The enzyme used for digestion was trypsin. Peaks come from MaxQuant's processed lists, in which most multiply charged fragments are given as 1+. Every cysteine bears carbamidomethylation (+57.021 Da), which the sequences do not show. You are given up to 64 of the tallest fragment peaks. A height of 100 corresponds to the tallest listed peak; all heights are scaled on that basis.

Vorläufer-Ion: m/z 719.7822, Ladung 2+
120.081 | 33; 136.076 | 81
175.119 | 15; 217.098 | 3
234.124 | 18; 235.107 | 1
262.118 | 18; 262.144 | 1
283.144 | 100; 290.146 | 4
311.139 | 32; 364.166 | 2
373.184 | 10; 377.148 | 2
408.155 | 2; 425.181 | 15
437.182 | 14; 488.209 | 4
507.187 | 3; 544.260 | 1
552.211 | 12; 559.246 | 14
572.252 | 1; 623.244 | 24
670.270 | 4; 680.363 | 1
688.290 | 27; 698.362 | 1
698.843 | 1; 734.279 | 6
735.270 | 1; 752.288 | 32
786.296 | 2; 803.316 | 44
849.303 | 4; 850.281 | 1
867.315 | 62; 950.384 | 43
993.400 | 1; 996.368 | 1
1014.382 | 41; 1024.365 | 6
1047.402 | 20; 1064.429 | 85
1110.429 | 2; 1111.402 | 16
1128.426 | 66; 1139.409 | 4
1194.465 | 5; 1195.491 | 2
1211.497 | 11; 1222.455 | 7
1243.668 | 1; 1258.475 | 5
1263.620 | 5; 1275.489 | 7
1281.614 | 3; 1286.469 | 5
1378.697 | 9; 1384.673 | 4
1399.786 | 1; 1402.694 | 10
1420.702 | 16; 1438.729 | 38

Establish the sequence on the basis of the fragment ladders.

For precursor m/z 719.7822 and charge 2+: neutral mass 1437.550 Da.

The y ladder begins at 19.018 (water plus a proton) and is read from the C-terminus:
y1 175.119: +156.101 = R
y2 290.146: +115.027 = D
y3 437.182: +147.036 = M(+15.99)
y4 552.211: +115.029 = D
y5 623.244: +71.033 = A
y6 752.288: +129.044 = E
y7 867.315: +115.027 = D
y8 1014.382: +147.067 = F
y9 1128.426: +114.044 = N
y10 1275.489: +147.063 = F
Last y ion to MH+: 163.07 = Y

Start at 1.007 (a proton) and follow the b series from the N-terminus:
b2 311.139: +310.132 = a gap, perhaps F + Y
b3 425.181: +114.042 = N
b4 572.252: +147.071 = F

The spectrum is assigned to YFNFDEADM(ox)DR, calculated mass 1437.551 Da.

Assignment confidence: high, 99%
Matched peaks:
120.081,immonium F
136.076,immonium Y
175.119,y1
234.124,internal FN-CO
262.118,internal FN
283.144,a2
290.146,y2
311.139,b2
373.184,y3-CH4SO
377.148,internal NFD
408.155,b3-NH3
425.181,b3
437.182,y3
488.209,y4-CH4SO
544.260,a4
552.211,y4
559.246,y5-CH4SO
572.252,b4
623.244,y5
688.290,y6-CH4SO
734.279,y6-H2O
752.288,y6
803.316,y7-CH4SO
849.303,y7-H2O
850.281,y7-NH3
867.315,y7
950.384,y8-CH4SO
996.368,y8-H2O
1014.382,y8
1064.429,y9-CH4SO
1111.402,y9-NH3
1128.426,y9
1211.497,y10-CH4SO
1258.475,y10-NH3
1275.489,y10